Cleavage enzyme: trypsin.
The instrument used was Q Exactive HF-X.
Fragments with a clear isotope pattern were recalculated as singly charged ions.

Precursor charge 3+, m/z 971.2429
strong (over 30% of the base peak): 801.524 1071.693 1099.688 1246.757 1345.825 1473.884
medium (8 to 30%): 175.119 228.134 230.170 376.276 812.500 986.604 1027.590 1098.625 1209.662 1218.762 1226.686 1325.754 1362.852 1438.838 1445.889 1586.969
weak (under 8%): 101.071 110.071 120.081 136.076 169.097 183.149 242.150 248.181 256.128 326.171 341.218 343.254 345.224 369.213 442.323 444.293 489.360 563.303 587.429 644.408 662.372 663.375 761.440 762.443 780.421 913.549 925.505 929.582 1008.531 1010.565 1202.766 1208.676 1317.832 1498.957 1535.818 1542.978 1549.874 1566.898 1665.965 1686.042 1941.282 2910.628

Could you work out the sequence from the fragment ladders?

The precursor has m/z 971.2429 and charge 3+, which gives a neutral mass of 2910.707 Da.

The y ladder begins at 19.018 (water plus a proton) and is read from the C-terminus:
y1 175.119: +156.101 = R
y3 345.224: +170.105 = possibly A + V, or G + L/I (order not shown)
y4 444.293: +99.069 = V
y6 644.408: +200.115 = possibly L/I + S, or T + V (order not shown)
y8 812.500: +168.092 = possibly A + P (order not shown)
y9 913.549: +101.049 = T
y10 1027.590: +114.041 = N
y11 1098.625: +71.035 = A
y12 1226.686: +128.061 = Q
y13 1325.754: +99.068 = V
y14 1438.838: +113.084 = L/I
y15 1566.898: +128.060 = Q
y16 1665.965: +99.067 = V
Gap between the last y ion and the whole peptide (MH+): 1245.75 = an unread stretch

For the b series, read from the N-terminus and start from a proton (1.007):
b1 587.429: +586.422 = K(+229.16) with the terminal +229.16
b3 801.524: +214.095 = possibly D + V (order not shown)
b4 929.582: +128.058 = Q
b5 986.604: +57.022 = G
b6 1099.688: +113.084 = L/I
b7 1246.757: +147.069 = F
b8 1345.825: +99.068 = V
b9 1473.884: +128.059 = Q
b10 1586.969: +113.085 = L/I
b11 1686.042: +99.073 = V

Putting the steps together: (tmt)-K(tmt)[gap 214.095]QGLFVQLVQANT[gap 168.092][gap 200.115]V[gap 170.105]R. This is not a full sequence. Read L as L or I.

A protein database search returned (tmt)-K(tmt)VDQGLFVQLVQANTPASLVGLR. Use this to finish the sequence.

- VD: calculated 214.095, observed 214.095
- PA: calculated 168.090, observed 168.092
- SL: calculated 200.116, observed 200.115
- GL: calculated 170.106, observed 170.105
Peptide mass: 2910.706 Da (calculated).

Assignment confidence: 99%
Identified fragments: [(175.119, "y1"), (345.224, "y3"), (444.293, "y4"), (644.408, "y6"), (812.500, "y8"), (913.549, "y9"), (1027.590, "y10"), (1098.625, "y11"), (1226.686, "y12"), (1325.754, "y13"), (663.375, "y13²⁺"), (1438.838, "y14"), (1566.898, "y15"), (1665.965, "y16"), (587.429, "b1"), (801.524, "b3"), (929.582, "b4"), (986.604, "b5"), (1099.688, "b6"), (1246.757, "b7"), (1345.825, "b8"), (1473.884, "b9"), (1586.969, "b10"), (1686.042, "b11"), (1010.565, "y10-NH3"), (1208.676, "y12-H2O"), (1209.662, "y12-NH3"), (1549.874, "y15-NH3"), (1071.693, "a6"), (1218.762, "a7"), (1317.832, "a8"), (1445.889, "a9"), (169.097, "int PA"), (228.134, "int VQ"), (242.150, "int QL"), (256.128, "int PAS"), (341.218, "int VQL"), (369.213, "int PASL"), (101.071, "immonium Q"), (120.081, "immonium F"), (230.170, "intact tag")]